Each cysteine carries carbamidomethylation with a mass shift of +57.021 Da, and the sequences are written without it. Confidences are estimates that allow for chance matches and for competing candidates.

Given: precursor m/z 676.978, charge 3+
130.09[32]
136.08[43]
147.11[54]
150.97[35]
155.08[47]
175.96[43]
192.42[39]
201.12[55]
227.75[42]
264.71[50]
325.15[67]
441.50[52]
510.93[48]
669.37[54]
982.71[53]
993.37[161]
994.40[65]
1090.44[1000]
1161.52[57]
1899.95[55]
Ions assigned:
| m/z | ion |
|---|---|
| 1090.44 | y9 |
| 993.37 | y8 |
| 325.15 | b4-H2O |
| 669.37 | b8 |
| 147.11 | y1 |
| 155.08 | internal PG |
| 130.09 | y1-NH3 |
Proposed peptides: {"EAAAVVAGAGAAPGEDDDEWK": "tentative, 60%"}
Neutral mass: 2027.912 Da

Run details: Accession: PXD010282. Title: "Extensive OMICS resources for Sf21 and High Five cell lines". The study covers Spodoptera frugiperda and Trichoplusia ni. Experimental condition: strain: High Five; material: cells; extract: tryptic peptides, high pH reversed-phase prefractionated; method: MaxQuant Andromeda peak list, HCD FTMS. Digestion protease: trypsin. Note that fragments of known charge are reported as if singly charged.